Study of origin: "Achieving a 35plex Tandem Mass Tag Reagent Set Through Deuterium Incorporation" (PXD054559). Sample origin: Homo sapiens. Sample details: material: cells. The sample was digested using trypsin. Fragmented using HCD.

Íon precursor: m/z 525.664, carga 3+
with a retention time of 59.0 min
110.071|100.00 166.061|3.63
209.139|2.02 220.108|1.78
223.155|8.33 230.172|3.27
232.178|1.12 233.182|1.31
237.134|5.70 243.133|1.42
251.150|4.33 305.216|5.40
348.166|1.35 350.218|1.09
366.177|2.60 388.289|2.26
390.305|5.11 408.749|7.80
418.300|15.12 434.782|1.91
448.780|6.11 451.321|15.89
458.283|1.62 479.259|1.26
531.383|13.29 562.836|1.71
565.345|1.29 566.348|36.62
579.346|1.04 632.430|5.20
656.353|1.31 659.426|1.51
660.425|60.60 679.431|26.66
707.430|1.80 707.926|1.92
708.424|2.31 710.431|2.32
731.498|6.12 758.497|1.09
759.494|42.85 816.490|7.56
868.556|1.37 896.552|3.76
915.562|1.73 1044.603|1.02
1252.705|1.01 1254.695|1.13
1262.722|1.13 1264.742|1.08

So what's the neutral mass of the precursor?
That works out to 1573.970 Da: (m/z − 1.00728) × 3.

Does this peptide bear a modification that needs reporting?
Yes. What should be reported: a TMTpro tag on the N-terminus and a TMTpro tag on K8.

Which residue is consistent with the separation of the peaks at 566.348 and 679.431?
Taking the difference yields 113.083, in agreement with leucine or isoleucine (L/I), residue mass 113.084.

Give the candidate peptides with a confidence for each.
(+304.21)-ILEVHIDK(+304.21), probability 99%

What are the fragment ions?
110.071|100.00 [Imm-H] 166.061|3.63 [?]
209.139|2.02 [int VH-CO] 220.108|1.78 [?]
223.155|8.33 [int HI-CO] 230.172|3.27 [?]
232.178|1.12 [?] 233.182|1.31 [?]
237.134|5.70 [int VH] 243.133|1.42 [int LE]
251.150|4.33 [int HI] 305.216|5.40 [cleaved tag]
348.166|1.35 [int EVH-H2O] 350.218|1.09 [int VHI]
366.177|2.60 [int EVH] 388.289|2.26 [?]
390.305|5.11 [a1] 408.749|7.80 [y4^2]
418.300|15.12 [b1] 434.782|1.91 [?]
448.780|6.11 [b5^2] 451.321|15.89 [y1]
458.283|1.62 [y5^2] 479.259|1.26 [int LEVH]
531.383|13.29 [b2] 562.836|1.71 [b7^2]
565.345|1.29 [?] 566.348|36.62 [y2]
579.346|1.04 [y7^2] 632.430|5.20 [a3]
656.353|1.31 [?] 659.426|1.51 [?]
660.425|60.60 [b3] 679.431|26.66 [y3]
707.430|1.80 [?] 707.926|1.92 [?]
708.424|2.31 [?] 710.431|2.32 [?]
731.498|6.12 [a4] 758.497|1.09 [?]
759.494|42.85 [b4] 816.490|7.56 [y4]
868.556|1.37 [a5] 896.552|3.76 [b5]
915.562|1.73 [y5] 1044.603|1.02 [y6]
1252.705|1.01 [?] 1254.695|1.13 [?]
1262.722|1.13 [?] 1264.742|1.08 [?]

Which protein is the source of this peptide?
DnaJ homolog subfamily A member 1 (DNAJA1, P31689), residues 207 to 214.

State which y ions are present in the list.
y1, y2, y3, y4, y5, y6 and y7.

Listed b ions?
b1, b2, b3, b4, b5 and b7.

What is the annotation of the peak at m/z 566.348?
The ion y2 gives the peak at m/z 566.348; it corresponds to the last 2 residues (DK), charge 1+.